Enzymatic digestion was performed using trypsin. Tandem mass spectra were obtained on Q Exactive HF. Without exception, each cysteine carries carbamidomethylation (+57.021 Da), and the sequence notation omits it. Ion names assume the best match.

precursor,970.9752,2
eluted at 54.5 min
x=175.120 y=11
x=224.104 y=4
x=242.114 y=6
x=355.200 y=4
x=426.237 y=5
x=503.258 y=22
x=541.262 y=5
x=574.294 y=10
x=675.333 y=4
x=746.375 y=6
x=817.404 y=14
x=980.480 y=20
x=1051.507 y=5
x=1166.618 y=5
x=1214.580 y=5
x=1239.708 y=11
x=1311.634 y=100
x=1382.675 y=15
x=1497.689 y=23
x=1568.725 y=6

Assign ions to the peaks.
175.120,y1 +R
503.258,y5
574.294,y6 +A
675.333,y7 +T
746.375,y8 +A
817.404,y9 +A
980.480,y10 +Y
1051.507,y11 +A
1214.580,y12 +Y
1311.634,y13 +P
1382.675,y14 +A
1497.689,y15 +D
1568.725,y16 +A
242.114,b3-H2O
355.200,b4-H2O
426.237,b5-H2O
541.262,b6-H2O

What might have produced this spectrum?
ATSLADAPYAYAATAPSGSR
Chance of being right: 99%

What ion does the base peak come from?
At m/z 1311.634: y13, corresponding to the last 13 residues (PYAYAATAPSGSR), charge 1+.